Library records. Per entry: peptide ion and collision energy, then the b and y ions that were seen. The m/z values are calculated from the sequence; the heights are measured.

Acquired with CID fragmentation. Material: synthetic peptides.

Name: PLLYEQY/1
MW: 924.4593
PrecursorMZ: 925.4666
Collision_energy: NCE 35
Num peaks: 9
310.140 5 y2+
324.228 16 b3+
439.182 2 y3+
487.292 23 b4+
602.246 15 y4+
616.334 55 b5+
715.330 13 y5+
744.393 100 b6+
828.414 1 y6+

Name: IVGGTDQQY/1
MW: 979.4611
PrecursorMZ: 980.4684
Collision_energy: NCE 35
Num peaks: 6
310.140 5 y2+
438.198 20 y3+
543.277 26 b6+
654.273 11 y5+
671.336 56 b7+
799.394 100 b8+

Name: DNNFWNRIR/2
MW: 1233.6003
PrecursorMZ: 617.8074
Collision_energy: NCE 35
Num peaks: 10
230.077 2 b2+
288.203 2 y2+
344.120 1 b3+
446.251 3 y6++
491.188 2 b4+
503.272 3 y7++
560.294 100 y8++
744.426 1 y5+
947.412 3 b7+
1060.496 4 b8+

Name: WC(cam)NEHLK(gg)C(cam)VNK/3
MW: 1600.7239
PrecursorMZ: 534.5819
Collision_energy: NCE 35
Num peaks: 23
260.631 2 y4++
261.156 20 y2+
347.117 11 b2+
360.224 13 y3+
364.134 6 b5++
381.700 5 y5++
420.677 4 b6++
438.242 21 y6++
461.160 3 b3+
506.771 35 y7++
520.255 89 y4+
541.745 2 b7++
571.293 9 y8++
590.203 2 b4+
621.761 4 b8++
628.314 100 y9++
671.295 9 b9++
708.330 93 y10++
727.262 52 b5+
728.316 30 b10++
762.393 9 y5+
840.346 5 b6+
875.477 4 y6+

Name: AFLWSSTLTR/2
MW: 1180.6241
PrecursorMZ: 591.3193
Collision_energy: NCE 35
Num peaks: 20
175.119 2 y1+
219.113 23 b2+
276.167 11 y2+
332.197 30 b3+
332.685 4 y6++
389.251 8 y3+
425.725 2 y7++
482.267 51 y8++
490.298 26 y4+
518.276 33 b4+
555.801 3 y9++
577.330 31 y5+
605.308 9 b5+
664.362 91 y6+
692.340 5 b6+
793.388 3 b7+
850.442 100 y7+
906.472 6 b8+
963.526 40 y8+
1007.520 4 b9+

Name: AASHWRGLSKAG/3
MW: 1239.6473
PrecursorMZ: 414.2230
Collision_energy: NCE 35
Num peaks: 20
143.081 7 b2+
147.076 3 y2+
230.114 3 b3+
275.171 1 y3+
344.709 6 y7++
355.180 16 b6++
362.203 3 y4+
367.172 92 b4+
383.691 18 b7++
437.748 48 y8++
440.233 3 b8++
475.287 3 y5+
483.749 3 b9++
506.278 25 y9++
532.309 16 y6+
547.796 16 b10++
549.794 100 y10++
553.252 1 b5+
585.312 21 y11++
874.489 2 y8+

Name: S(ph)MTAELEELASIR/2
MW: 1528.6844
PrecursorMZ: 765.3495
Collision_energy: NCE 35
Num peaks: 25
288.203 14 y2+
299.046 7 b2+
375.235 100 y3+
400.094 21 b3+
446.272 71 y4+
471.131 11 b4+
530.288 7 y9++
559.356 43 y5+
565.806 11 y10++
600.174 14 b5+
616.330 32 y11++
681.850 4 y12++
688.399 71 y6+
713.258 14 b6+
817.441 68 y7+
842.300 14 b7+
930.525 79 y8+
971.343 11 b8+
1059.568 54 y9+
1084.427 7 b9+
1130.605 32 y10+
1155.464 21 b10+
1231.653 14 y11+
1242.496 7 b11+
1355.580 4 b12+